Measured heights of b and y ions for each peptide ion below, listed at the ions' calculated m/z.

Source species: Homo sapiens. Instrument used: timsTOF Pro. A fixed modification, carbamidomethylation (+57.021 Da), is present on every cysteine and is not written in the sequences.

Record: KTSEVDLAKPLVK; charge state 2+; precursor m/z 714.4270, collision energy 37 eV
peak 230.150 423 [b2]
peak 246.181 702 [y2]
peak 446.225 798 [b4]
peak 456.318 1000 [y4]
peak 545.293 558 [b5]
peak 584.413 721 [y5]
peak 655.450 692 [y6]
peak 660.320 231 [b6]
peak 768.534 500 [y7]
peak 773.404 433 [b7]
peak 844.441 221 [b8]
peak 883.561 269 [y8]
peak 982.630 442 [y9]
peak 1111.672 106 [y10]
peak 1299.752 106 [y12]

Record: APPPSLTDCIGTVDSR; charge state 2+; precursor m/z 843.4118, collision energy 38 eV
peak 262.151 310 [y2]
peak 266.150 310 [b3]
peak 377.178 138 [y3]
peak 450.235 293 [b5]
peak 476.246 167 [y4]
peak 563.319 414 [b6]
peak 634.315 1000 [y6]
peak 747.400 63 [y7]
peak 779.393 241 [b8]
peak 907.430 264 [y8]
peak 939.424 149 [b9]
peak 1022.457 437 [y9]
peak 1052.508 281 [b10]
peak 1123.505 299 [y10]
peak 1236.589 63 [y11]
peak 1323.621 69 [y12]
peak 1420.674 121 [y13]
peak 1511.705 69 [b15]
peak 1517.726 230 [y14]

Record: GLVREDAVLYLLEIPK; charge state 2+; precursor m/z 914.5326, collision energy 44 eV
peak 244.166 1000 [y2]
peak 357.250 209 [y3]
peak 426.282 277 [b4]
peak 599.376 189 [y5]
peak 670.352 95 [b6]
peak 741.389 243 [b7]
peak 840.457 304 [b8]
peak 953.541 446 [b9]
peak 1116.605 419 [b10]

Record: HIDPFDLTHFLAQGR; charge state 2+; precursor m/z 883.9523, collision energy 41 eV
peak 251.150 453 [b2]
peak 366.177 766 [b3]
peak 431.236 1000 [y4]
peak 544.320 875 [y5]
peak 691.389 875 [y6]
peak 725.325 891 [b6]
peak 828.448 172 [y7]
peak 929.495 562 [y8]